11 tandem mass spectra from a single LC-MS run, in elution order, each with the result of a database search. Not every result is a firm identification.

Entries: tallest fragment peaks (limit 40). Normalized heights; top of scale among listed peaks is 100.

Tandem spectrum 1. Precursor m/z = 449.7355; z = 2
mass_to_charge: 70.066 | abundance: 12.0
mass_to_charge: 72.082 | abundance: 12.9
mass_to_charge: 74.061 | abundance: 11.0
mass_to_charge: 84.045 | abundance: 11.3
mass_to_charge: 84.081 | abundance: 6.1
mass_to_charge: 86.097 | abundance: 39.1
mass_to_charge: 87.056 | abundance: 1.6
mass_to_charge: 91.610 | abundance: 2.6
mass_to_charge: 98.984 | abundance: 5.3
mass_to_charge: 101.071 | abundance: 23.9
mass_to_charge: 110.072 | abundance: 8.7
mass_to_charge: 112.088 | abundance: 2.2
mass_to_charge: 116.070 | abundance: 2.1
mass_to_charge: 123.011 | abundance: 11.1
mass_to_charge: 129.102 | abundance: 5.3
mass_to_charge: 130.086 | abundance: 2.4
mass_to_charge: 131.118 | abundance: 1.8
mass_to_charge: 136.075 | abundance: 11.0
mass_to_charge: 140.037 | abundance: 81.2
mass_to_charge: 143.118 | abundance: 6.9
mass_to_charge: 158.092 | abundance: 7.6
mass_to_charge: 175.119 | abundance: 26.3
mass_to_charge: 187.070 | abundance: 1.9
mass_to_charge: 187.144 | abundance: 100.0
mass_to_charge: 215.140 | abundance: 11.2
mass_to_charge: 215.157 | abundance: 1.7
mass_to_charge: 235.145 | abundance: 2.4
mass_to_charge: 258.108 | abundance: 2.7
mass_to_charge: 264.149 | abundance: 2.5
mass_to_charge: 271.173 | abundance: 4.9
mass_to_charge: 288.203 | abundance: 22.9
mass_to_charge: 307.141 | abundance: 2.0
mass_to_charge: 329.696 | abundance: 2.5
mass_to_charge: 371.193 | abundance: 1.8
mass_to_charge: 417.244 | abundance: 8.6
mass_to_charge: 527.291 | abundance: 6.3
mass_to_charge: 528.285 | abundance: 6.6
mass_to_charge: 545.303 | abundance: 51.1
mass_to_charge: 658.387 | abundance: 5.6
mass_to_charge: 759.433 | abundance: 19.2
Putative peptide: [Gln->pyro-Glu]-QELQELR
ID confidence: toss-up
Lower-ranked matches: [Gln->pyro-Glu]-QELQEIR (toss-up)
Matched peaks, assuming the first:
y4+	545.30
immonium L/I	86.10
y1+	175.12
immonium Q	101.07
y2+	288.20
a1+	84.05
y3+	417.24
y1-NH3+	158.09
y4-H2O+	527.29
y5+	658.39
y2-NH3+	271.17
y4-H2O++	264.15
y5++	329.70
immonium R-NH3	112.09
int(ELQ)	371.19

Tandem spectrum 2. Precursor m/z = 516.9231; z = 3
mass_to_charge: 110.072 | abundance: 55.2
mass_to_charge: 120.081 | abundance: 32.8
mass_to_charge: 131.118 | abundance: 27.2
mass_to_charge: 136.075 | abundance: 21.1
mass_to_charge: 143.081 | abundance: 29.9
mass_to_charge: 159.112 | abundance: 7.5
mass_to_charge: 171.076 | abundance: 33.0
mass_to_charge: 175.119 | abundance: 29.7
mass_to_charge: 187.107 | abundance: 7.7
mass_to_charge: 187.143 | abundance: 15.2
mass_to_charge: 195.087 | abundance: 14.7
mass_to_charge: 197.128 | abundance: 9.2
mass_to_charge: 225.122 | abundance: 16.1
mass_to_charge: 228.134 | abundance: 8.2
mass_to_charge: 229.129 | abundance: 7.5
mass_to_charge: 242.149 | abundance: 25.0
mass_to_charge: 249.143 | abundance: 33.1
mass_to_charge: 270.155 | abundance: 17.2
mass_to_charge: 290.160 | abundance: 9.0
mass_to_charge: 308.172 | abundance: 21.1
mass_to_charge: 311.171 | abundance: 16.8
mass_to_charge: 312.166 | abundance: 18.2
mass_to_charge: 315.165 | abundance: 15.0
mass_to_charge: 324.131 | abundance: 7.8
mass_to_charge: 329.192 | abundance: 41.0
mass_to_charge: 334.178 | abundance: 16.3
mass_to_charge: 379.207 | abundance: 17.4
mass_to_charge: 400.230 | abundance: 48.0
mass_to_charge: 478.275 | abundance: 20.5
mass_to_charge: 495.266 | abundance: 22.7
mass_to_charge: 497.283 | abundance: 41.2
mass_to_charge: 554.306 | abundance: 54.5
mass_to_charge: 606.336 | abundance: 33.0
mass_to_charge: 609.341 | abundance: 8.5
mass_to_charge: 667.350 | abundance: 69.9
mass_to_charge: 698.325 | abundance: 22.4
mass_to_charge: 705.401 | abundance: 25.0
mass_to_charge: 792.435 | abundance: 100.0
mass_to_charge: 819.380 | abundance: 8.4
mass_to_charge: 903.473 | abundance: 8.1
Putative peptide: no reliable match

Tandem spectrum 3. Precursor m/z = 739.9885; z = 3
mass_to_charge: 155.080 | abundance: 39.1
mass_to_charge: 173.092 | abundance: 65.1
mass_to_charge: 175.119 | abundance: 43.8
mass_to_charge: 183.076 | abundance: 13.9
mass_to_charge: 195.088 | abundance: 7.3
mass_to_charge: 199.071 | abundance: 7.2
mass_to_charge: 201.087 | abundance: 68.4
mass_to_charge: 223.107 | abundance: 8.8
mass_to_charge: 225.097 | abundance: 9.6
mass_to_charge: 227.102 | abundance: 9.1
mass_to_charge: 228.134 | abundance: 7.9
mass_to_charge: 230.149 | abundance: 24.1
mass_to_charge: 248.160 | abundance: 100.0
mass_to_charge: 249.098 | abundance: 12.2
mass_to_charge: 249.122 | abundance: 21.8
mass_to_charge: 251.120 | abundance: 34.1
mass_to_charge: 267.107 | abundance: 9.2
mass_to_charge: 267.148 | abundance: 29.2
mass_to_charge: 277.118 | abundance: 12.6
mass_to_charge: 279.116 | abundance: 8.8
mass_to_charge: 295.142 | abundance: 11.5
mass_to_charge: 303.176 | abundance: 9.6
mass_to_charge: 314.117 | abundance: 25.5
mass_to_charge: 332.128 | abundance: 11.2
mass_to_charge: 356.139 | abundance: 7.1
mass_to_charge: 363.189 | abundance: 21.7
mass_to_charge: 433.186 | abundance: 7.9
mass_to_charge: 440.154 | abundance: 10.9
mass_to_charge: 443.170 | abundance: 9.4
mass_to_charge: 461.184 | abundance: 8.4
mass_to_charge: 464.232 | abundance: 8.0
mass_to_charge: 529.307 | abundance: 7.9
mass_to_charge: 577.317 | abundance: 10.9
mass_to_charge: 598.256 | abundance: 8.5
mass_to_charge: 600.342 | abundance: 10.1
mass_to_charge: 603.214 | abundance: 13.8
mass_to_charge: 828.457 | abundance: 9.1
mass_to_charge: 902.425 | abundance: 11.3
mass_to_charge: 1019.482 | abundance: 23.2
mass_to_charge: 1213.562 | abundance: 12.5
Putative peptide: EAMFFESYGHSSHMLTDTK
ID confidence: very likely
Calculated mass: 2216.9507 Da; Bond coverage: 8 of 18; Species: Homo sapiens
Matched peaks:
y2+	248.16
b2+	201.09
a2+	173.09
int(MF-CO)	251.12
int(FF-CO)	267.15
b3-H2O+	314.12
y2-H2O+	230.15
y9+	1019.48
int(FE-CO)	249.12
y3+	363.19
b2-H2O+	183.08
int(FE)	277.12
y11+	1213.56
int(FF)	295.14
b3+	332.13
y5+	577.32
int(HS)	225.10
int(SSHM)	443.17
int(MF)	279.12
b4-H2O+	461.18
y4+	464.23
int(GH)	195.09
int(SHM)	356.14

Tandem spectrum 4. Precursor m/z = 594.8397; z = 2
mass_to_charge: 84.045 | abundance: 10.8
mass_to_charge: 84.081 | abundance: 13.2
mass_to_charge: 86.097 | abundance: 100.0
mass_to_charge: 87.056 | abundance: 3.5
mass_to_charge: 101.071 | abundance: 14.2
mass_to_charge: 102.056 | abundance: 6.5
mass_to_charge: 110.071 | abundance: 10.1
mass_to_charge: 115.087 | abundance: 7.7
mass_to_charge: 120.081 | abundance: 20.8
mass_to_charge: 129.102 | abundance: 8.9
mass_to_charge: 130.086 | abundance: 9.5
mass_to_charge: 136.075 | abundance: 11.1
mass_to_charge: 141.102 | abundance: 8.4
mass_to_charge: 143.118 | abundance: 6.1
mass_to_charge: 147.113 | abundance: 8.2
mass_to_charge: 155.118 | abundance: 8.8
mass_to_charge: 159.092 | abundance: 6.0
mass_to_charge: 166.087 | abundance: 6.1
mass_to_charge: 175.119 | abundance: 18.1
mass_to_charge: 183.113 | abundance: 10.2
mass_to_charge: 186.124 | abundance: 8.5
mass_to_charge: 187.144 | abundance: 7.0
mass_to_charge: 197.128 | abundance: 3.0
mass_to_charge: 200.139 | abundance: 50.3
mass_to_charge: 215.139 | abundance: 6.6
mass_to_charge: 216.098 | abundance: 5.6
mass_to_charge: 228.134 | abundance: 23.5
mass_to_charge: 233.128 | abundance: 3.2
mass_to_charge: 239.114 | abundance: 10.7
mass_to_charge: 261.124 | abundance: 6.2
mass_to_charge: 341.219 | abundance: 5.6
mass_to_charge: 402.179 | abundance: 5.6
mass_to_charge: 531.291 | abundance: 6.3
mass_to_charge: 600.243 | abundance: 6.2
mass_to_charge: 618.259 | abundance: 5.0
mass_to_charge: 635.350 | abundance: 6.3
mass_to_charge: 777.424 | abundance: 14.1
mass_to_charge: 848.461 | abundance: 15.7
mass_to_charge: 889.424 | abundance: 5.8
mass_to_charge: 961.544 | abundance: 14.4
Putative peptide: NILAAASPYIR
ID confidence: near certain
Calculated mass: 1187.6663 Da; Bond coverage: 5 of 10; Species: Homo sapiens
Matched peaks:
immonium L/I	86.10
a2+	200.14
b2+	228.13
y1+	175.12
y8+	848.46
y9+	961.54
y7+	777.42
immonium Y	136.08
y4-NH3+	531.29
y5+	635.35
int(PY)	261.12
b3+	341.22
a1+	87.06
int(PY-CO)	233.13

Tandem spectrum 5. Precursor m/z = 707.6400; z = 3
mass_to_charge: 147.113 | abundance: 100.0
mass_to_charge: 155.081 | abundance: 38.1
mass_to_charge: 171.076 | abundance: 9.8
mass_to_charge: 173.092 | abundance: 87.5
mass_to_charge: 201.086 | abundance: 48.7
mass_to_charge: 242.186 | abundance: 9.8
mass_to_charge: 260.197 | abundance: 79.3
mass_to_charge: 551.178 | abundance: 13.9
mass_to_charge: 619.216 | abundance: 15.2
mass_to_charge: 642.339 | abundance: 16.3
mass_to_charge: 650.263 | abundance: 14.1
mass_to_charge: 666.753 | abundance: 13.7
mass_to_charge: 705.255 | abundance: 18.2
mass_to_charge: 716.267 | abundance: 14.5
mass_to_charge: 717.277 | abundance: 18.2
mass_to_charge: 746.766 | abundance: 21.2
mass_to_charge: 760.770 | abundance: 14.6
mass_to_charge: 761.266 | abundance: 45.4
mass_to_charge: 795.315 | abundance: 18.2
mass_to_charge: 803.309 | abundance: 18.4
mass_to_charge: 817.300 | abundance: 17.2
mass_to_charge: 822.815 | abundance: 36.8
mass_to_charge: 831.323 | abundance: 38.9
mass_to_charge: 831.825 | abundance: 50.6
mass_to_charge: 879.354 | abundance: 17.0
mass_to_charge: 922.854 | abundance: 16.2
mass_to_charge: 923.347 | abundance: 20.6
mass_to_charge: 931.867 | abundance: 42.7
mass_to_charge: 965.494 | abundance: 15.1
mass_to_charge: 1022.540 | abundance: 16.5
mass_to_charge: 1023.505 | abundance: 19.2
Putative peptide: unassigned

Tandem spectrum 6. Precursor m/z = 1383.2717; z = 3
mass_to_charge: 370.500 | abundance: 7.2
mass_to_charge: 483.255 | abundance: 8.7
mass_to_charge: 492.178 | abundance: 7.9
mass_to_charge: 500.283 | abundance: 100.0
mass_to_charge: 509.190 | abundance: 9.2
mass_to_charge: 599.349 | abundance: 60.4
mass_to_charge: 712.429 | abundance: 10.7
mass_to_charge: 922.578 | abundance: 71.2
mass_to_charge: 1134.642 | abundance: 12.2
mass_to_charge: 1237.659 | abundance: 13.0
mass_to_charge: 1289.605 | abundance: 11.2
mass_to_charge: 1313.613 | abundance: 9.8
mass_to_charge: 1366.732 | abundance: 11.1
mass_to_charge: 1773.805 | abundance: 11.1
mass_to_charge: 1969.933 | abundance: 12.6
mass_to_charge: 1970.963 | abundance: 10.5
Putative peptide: AEGQSC[Carbamidomethyl]ESNPNLGYPC[Carbamidomethyl]NHVM[Oxidation]LSC[Carbamidomethyl]C[Carbamidomethyl]EGEEPLIVPEVR
ID confidence: toss-up
Matched peaks:
y4+	500.28
y8+	922.58
y5+	599.35
y11+	1237.66
y17-CH4SO+	1969.93
y15+	1773.81
y12+	1366.73
y6+	712.43
int(PC[Carbamidomethyl]NH)	509.19
y4-NH3+	483.26

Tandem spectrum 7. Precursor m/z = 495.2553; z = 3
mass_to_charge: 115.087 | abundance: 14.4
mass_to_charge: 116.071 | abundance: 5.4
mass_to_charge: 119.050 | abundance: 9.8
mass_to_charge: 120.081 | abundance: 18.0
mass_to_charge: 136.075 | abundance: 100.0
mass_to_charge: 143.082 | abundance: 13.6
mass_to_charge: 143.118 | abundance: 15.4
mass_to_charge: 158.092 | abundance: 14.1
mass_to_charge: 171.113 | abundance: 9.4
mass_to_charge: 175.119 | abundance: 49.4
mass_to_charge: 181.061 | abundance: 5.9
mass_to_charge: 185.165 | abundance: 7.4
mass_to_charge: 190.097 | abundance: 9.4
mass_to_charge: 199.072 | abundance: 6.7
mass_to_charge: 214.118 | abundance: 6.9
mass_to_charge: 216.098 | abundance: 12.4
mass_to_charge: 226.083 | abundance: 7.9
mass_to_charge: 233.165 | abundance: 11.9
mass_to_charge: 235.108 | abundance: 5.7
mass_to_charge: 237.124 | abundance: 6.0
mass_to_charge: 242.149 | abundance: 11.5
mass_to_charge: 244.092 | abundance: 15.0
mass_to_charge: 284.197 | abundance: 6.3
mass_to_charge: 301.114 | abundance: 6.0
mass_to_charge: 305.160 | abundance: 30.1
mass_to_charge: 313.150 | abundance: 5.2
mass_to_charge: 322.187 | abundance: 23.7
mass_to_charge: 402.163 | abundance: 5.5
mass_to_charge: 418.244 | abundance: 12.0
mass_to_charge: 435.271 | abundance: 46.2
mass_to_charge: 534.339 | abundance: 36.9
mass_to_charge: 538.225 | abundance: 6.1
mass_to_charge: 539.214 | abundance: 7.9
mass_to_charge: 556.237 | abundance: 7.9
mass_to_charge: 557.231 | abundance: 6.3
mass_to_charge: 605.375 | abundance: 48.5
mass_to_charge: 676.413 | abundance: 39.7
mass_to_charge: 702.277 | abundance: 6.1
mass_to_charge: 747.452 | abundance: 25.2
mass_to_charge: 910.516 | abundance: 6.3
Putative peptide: NEGTATYAAAVLFR
ID confidence: near certain
Calculated mass: 1482.7467 Da; Bond coverage: 11 of 13; Species: Homo sapiens
Matched peaks:
immonium Y	136.08
y1+	175.12
y5+	605.38
y3+	435.27
y6+	676.41
y4+	534.34
y2-NH3+	305.16
y7+	747.45
y2+	322.19
immonium F	120.08
int(AV-CO)	143.12
b2+	244.09
int(AA-CO)	115.09
y1-NH3+	158.09
int(AA)	143.08
a2+	216.10
y3-NH3+	418.24
int(AAV)	242.15
int(AV)	171.11
b6-H2O+	556.24
b2-H2O+	226.08
int(AAA)	214.12
y8+	910.52
int(AVL)	284.20
b3+	301.11
int(YA)	235.11
b4+	402.16

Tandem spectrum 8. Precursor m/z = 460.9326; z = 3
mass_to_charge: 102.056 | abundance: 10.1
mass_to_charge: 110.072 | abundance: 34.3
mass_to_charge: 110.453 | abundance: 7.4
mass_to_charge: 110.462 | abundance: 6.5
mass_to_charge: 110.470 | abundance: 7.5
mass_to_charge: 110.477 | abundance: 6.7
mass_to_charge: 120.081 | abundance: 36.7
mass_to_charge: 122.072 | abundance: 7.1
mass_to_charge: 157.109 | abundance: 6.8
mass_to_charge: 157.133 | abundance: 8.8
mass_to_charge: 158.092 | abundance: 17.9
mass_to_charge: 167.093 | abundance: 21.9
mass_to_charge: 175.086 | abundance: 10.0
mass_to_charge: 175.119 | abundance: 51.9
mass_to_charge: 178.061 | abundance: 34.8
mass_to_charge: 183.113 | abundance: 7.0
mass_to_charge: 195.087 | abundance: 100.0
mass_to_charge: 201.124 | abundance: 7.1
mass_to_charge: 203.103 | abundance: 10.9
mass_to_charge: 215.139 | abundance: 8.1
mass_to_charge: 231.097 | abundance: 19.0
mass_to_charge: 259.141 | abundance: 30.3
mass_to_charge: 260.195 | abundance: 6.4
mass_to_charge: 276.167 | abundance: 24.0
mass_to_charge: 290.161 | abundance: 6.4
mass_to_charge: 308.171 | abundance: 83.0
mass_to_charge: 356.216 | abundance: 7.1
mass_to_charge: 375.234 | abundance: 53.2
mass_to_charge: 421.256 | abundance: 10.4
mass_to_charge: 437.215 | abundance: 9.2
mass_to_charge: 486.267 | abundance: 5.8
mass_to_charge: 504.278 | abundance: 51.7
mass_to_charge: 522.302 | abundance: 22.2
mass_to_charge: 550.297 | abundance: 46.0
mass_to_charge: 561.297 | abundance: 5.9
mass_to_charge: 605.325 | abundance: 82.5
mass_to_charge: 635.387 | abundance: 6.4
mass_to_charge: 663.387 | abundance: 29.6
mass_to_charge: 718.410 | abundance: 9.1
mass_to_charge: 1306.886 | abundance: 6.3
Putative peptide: GHILELLTEVTR
ID confidence: near certain
Calculated mass: 1379.7773 Da; Bond coverage: 10 of 11; Species: Homo sapiens
Matched peaks:
b2+	195.09
b3+	308.17
y5+	605.33
y3+	375.23
y1+	175.12
y4+	504.28
b5+	550.30
immonium H	110.07
y2-NH3+	259.14
b6+	663.39
y2+	276.17
a5+	522.30
a2+	167.09
int(TE)	231.10
y1-NH3+	158.09
int(TE-CO)	203.10
b4+	421.26
immonium E	102.06
y6+	718.41
int(LT)	215.14
int(VT)	201.12
int(ILE)	356.22
int(VT-H2O)	183.11
y1-H2O+	157.11
b3-H2O+	290.16
a6+	635.39
y4-H2O+	486.27

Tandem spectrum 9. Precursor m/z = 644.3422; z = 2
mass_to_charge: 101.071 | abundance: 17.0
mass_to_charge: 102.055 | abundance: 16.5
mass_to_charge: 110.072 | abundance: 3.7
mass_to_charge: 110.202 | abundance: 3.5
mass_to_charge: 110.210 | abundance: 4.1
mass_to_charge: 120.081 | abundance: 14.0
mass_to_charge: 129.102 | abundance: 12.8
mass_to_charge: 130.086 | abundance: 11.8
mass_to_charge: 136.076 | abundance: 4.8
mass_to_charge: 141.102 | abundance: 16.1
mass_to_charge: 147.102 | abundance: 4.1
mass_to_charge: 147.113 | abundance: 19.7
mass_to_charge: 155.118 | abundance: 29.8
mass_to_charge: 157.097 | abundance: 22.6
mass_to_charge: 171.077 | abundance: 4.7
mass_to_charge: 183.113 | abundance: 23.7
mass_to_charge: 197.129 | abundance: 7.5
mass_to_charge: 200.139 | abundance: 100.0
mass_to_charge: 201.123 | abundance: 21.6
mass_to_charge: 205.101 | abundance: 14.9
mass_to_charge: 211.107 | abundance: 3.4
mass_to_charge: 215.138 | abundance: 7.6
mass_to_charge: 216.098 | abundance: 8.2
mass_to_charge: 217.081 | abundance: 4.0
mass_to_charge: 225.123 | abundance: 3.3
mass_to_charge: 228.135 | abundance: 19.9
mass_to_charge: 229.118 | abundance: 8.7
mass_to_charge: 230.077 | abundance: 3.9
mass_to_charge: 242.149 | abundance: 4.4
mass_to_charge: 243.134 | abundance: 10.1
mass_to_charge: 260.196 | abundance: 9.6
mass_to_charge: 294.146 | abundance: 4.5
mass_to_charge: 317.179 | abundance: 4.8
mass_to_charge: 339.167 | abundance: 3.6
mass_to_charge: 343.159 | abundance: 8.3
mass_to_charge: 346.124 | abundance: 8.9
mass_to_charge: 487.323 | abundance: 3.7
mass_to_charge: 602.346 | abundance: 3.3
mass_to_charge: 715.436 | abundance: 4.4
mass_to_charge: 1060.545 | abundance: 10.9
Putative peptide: NISEELDNLIK
ID confidence: near certain
Calculated mass: 1286.6718 Da; Bond coverage: 6 of 10; Species: Homo sapiens
Matched peaks:
a2+	200.14
b2+	228.14
y1+	147.11
immonium E	102.06
y1-H2O+	129.10
y1-NH3+	130.09
y9+	1060.55
y2+	260.20
int(SEE)	346.12
int(LDN)	343.16
y6+	715.44
y4+	487.32
b2-NH3+	211.11
y5+	602.35

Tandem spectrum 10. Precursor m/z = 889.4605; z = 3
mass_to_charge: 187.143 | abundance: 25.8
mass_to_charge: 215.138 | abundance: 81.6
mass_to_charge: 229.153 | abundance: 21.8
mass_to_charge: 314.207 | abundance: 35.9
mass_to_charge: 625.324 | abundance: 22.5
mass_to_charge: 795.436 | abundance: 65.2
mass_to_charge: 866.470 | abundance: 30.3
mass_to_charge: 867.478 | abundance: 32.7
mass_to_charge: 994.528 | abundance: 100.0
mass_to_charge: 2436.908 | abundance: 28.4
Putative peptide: TLVLPGSQTAFDLDDVQAGLSYTVR
ID confidence: very likely
Calculated mass: 2665.3599 Da; Bond coverage: 6 of 24; Species: Homo sapiens
Matched peaks:
y9+	994.53
b2+	215.14
y7+	795.44
b3+	314.21
y8+ M+1	867.48
y8+	866.47
a2+	187.14
y5+	625.32

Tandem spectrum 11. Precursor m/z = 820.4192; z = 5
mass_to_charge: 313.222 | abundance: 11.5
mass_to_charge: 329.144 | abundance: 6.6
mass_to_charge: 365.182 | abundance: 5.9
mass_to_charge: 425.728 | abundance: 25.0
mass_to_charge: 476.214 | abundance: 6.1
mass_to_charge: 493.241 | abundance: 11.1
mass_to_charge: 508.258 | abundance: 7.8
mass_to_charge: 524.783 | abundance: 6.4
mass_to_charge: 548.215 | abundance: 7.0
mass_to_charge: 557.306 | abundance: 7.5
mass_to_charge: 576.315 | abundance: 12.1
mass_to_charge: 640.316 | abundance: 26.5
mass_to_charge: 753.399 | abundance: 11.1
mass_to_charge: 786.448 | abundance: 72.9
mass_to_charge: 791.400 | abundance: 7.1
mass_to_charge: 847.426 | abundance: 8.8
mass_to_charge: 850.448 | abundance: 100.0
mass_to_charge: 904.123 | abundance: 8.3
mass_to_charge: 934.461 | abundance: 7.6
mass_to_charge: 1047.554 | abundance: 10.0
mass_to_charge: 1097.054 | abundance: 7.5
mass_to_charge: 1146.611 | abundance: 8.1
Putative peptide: AGLVSPELHEQLLVAEQAVTGHHDPFSGSQIPLFQAM[Oxidation]K
ID confidence: toss-up
Matched peaks:
y7+	850.45
y7-CH4SO+	786.45
y5+	640.32
y7++	425.73
y5-CH4SO+	576.32
y4+	493.24
y6+	753.40
b10-H2O++	508.26
int(PLFQA)	557.31
int(AEQ)	329.14
y4-NH3+	476.21
y3+	365.18

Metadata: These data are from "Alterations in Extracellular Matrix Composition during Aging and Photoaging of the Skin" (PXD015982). The sample was prepared from Homo sapiens. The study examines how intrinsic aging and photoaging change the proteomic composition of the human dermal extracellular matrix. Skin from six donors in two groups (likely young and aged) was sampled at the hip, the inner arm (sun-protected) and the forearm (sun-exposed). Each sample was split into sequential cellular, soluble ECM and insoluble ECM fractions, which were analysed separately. Cryo-milled skin was extracted step-wise into a cellular fraction (NaCl/CHAPS), a soluble ECM fraction (chaotrope) and an insoluble ECM fraction (CNBr digest). Each fraction was digested by FASP with trypsin and analysed by nanoLC C18 120-min gradient on an LTQ Orbitrap Velos with top-20 CID. Recorded for this sample: material: skin, inner arm (sun-protected). The digestion used trypsin. Mass spectrometer used: LTQ Orbitrap Velos.